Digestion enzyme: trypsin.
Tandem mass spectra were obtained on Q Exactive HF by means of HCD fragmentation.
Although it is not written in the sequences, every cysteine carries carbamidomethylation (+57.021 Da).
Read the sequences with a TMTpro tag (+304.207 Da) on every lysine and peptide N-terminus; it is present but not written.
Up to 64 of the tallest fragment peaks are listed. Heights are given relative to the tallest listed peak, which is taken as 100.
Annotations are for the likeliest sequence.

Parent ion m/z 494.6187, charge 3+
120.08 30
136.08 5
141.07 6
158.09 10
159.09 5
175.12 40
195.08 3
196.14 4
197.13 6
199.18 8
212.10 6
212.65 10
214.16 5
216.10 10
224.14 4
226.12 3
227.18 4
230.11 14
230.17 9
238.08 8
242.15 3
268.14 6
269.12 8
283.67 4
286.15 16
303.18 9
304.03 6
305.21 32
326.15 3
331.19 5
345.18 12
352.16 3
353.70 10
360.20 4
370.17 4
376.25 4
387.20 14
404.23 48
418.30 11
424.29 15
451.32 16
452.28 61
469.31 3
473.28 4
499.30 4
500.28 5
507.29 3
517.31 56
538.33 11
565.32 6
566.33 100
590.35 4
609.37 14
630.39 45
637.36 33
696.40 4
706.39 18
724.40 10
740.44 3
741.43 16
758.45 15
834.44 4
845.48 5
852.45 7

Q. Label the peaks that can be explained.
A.
| m/z | ion |
|---|---|
| 120.08 | imm F |
| 158.09 | y1-NH3 |
| 175.12 | y1 |
| 199.18 | int. LI-CO |
| 212.10 | int. TQ-H2O |
| 214.16 | int. QL-CO |
| 216.10 | int. SQ |
| 227.18 | int. LI |
| 230.11 | int. TQ |
| 242.15 | int. QL |
| 286.15 | y2-NH3 |
| 303.18 | y2 |
| 305.21 | intact tag |
| 387.20 | y3-NH3 |
| 404.23 | y3 |
| 424.29 | a1 |
| 452.28 | b1 |
| 499.30 | y4-H2O |
| 500.28 | y4-NH3 |
| 517.31 | y4 |
| 538.33 | a2 |
| 566.33 | b2 |
| 609.37 | a3 |
| 630.39 | y5 |
| 637.36 | b3 |
| 696.40 | a4 |
| 706.39 | b4-H2O |
| 724.40 | b4 |
| 740.44 | y6-H2O |
| 741.43 | y6-NH3 |
| 758.45 | y6 |
| 834.44 | b5-H2O |
| 845.48 | y7 |
| 852.45 | b5 |

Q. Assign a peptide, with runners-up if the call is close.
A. FNASQLITQR
Estimated confidence: 0.99

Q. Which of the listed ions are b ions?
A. b1, b2, b3, b4 and b5.

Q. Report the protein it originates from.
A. Prohibitin-2 (Phb2, Q5XIH7), residues 148 to 157.

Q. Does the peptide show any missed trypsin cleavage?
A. Zero missed sites.

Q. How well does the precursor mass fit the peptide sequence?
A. Theoretical m/z = 494.6180, thus error = +1.4 ppm.